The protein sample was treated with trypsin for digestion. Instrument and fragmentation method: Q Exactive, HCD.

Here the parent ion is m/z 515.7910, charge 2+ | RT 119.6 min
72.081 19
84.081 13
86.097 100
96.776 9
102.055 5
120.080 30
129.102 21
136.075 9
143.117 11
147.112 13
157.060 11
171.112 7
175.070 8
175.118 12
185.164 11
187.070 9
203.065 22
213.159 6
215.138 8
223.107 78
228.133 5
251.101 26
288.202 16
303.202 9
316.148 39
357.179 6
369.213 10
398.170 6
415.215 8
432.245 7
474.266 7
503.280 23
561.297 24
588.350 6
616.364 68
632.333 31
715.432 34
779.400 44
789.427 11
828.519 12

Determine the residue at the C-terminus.
K, that is, lysine.

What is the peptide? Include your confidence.
1. SDLVIAEGVK (0.99)

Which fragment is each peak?
- V immonium, 72.081
- K-NH3 immonium, 84.081
- L/I immonium, 86.097
- E immonium, 102.055
- y1-H2O, 129.102
- y1, 147.112
- a2, 175.070
- internal-LV-CO, 185.164
- internal-EG, 187.070
- b2, 203.065
- internal-LV, 213.159
- y3, 303.202
- b3, 316.148
- b4, 415.215
- y4, 432.245
- y5, 503.280
- y6, 616.364
- y7, 715.432
- y8, 828.519

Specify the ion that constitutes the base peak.
The ion observed at m/z 86.097 is L/I immonium. It represents the immonium ion of leucine or isoleucine.

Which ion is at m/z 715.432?
The annotation at m/z 715.432 is y7, which stands for the last 7 residues (VIAEGVK), charge 1+.